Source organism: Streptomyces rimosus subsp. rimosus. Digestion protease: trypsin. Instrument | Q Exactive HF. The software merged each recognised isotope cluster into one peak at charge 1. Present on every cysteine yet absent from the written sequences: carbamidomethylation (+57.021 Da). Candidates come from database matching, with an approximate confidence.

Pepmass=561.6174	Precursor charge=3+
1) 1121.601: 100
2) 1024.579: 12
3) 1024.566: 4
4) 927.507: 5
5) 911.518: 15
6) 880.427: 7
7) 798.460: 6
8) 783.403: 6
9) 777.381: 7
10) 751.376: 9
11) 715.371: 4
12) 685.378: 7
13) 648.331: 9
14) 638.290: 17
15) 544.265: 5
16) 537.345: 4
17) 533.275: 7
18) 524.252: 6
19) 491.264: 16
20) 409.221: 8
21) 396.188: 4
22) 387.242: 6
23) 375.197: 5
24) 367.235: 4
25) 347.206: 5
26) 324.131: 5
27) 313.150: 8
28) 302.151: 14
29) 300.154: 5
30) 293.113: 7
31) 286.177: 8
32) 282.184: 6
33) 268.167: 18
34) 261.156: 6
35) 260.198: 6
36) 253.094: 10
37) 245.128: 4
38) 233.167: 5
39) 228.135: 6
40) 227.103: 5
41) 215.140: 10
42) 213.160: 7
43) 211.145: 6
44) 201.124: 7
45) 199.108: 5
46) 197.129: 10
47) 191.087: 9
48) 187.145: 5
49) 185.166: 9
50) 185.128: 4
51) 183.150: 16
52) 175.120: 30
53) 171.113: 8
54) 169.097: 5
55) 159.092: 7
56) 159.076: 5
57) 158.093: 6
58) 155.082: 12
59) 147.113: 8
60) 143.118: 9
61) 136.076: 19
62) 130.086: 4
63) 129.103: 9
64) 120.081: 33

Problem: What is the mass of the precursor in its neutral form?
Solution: (m/z − 1.00728) × 3 = 1681.830 Da.

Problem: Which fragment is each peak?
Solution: 120.081 = imm F, 175.120 = y1+, 136.076 = imm Y, 638.290 = y5+, 751.376 = y6+, 409.221 = y3+, 880.427 = y7+, 293.113 = b2+, 158.093 = y1-NH3+, 524.252 = y4+, 300.154 = internal GLE, 245.128 = y2-NH3+

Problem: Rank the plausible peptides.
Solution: YEIVQGLEINDFSR
Probability: 0.99

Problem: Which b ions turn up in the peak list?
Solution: b2.

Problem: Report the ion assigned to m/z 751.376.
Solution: m/z 751.376, ion y6+, the last 6 residues (INDFSR), charge 1+.

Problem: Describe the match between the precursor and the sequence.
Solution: The error is -0.5 ppm, given a calculated m/z of 561.6177.

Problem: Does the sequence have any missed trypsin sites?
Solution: Zero missed sites.